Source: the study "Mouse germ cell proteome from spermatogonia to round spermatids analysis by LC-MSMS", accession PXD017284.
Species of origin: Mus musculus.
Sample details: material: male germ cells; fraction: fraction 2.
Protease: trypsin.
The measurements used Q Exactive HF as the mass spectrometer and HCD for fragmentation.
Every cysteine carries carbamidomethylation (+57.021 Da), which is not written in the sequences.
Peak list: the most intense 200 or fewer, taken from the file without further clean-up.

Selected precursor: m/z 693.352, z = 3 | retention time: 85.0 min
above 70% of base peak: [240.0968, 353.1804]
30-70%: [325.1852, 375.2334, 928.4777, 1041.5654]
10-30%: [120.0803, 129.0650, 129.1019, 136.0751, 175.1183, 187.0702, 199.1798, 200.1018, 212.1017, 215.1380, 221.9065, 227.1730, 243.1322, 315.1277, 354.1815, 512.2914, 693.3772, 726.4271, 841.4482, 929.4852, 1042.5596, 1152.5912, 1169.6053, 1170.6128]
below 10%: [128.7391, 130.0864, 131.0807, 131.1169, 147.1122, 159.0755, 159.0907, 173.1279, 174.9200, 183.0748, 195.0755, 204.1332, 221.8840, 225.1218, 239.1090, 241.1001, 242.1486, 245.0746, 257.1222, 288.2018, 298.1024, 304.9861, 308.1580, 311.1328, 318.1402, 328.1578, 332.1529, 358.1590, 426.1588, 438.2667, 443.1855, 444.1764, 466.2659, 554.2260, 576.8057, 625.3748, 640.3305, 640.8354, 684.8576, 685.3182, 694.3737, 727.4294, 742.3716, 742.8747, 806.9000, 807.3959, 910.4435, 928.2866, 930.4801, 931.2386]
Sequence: (-17.03)-QQLLEDAQQLSDTLHSLR
Confidence: 99%
PTMs: cyclisation to pyroglutamate on the N-terminus; Theoretical neutral mass: 2077.0440 Da; Taxon: Mus musculus; Neutral mass: 2077.034 Da
Assigned peaks:
DA-CO internal 159.08
y(1)+ 175.12
DA internal 187.07
LL-CO internal 199.18
AQ internal 200.10
a(2)+ 212.10
TL internal 215.14
LE-H2O internal 225.12
LL internal 227.17
b(2)+ 240.10
b(2)+ 13C 241.10
QL internal 242.15
LE internal 243.13
ED internal 245.07
QQ internal 257.12
y(2)+ 288.20
DAQ internal 315.13
a(3)+ 325.19
AQQ internal 328.16
b(3)+ 353.18
b(3)+ 13C 354.18
LED internal 358.16
y(3)+ 375.23
a(4)+ 438.27
DAQQ internal 443.19
b(4)+ 466.27
y(4)+ 512.29
y(10)-NH3++ 576.81
y(5)+ 625.37
y(11)-NH3++ 640.84
y(12)++ 684.86
y(6)+ 726.43
y(6)+ 13C 727.43
y(13)++ 742.37
y(13)++ 13C 742.87
y(14)++ 806.90
y(14)++ 13C 807.40
y(7)+ 841.45
y(8)+ 928.48
y(8)+ 13C 929.49
y(9)+ 1041.57
y(9)+ 13C 1042.56
y(10)-NH3+ 1152.59